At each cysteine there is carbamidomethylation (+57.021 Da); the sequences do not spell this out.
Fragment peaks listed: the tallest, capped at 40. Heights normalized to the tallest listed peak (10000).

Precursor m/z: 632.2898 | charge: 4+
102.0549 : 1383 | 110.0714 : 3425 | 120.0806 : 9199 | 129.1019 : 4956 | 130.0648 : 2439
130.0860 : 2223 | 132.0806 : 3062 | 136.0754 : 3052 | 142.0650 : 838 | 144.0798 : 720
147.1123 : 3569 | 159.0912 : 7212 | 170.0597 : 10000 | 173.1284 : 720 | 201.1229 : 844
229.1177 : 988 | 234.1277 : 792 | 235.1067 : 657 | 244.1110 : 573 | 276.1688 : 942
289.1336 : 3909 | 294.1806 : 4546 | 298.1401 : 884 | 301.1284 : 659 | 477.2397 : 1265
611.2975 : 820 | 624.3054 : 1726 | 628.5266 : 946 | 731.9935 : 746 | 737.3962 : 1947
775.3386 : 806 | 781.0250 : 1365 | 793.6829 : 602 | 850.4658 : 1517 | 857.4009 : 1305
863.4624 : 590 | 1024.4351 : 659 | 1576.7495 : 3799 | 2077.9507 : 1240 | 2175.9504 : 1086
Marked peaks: 102.05 = imm(E); 110.07 = imm(H); 120.08 = imm(F); 129.10 = y1-H2O; 130.09 = y1-NH3; 136.08 = imm(Y); 147.11 = y1; 159.09 = imm(W); 235.11 = internal FS; 276.17 = y2-H2O; 294.18 = y2; 301.13 = internal YH; 611.30 = y5; 775.34 = b12-NH3 2+; 857.40 = b13 2+; 1576.75 = y13; 2077.95 = y17; 2175.95 = y18-NH3
First choice: WFDSNYHYVRPTFSN[+0.9840]STEFK (moderate) or WFDSN[+0.9840]YHYVRPTFSNSTEFK (very weak)
Precursor neutral mass: 2525.130 Da

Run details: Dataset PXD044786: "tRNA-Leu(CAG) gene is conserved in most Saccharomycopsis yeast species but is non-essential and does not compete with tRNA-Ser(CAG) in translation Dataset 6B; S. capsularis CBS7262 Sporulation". Taxon: Saccharomycopsis capsularis. Experimental condition: strain: CBS7262; material: cells; treatment: sporulation conditions; medium: YM agar; time: 24 days at 25°C. For digestion, trypsin was used. Measured on Q Exactive. Peaks come from MaxQuant's processed lists, in which most multiply charged fragments are given as 1+.